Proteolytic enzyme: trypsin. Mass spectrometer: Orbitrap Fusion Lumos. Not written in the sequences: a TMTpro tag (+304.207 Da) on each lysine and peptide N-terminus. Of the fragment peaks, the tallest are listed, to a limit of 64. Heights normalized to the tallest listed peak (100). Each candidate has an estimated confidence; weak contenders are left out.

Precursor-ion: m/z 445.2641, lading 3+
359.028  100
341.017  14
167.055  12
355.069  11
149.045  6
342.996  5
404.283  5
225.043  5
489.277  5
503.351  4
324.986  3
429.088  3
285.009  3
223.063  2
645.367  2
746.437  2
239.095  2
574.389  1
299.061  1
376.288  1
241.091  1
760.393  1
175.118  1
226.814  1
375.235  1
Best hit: VVADGVNSLR (very likely, 90%)
Mods: only the fixed ones
Elemental formula: C51[13C]7H101N15[15N]2O18
Theoretical neutral mass: 1332.7686 Da
Intensity explained: 12%
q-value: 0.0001
Precursor neutral mass: 1332.770 Da
Peak annotations:
175.118  y_1+
375.235  y_3+
376.288  a_1+
404.283  b_1+
489.277  y_4+
503.351  b_2+
574.389  b_3+
645.367  y_6+
746.437  b_5+
760.393  y_7+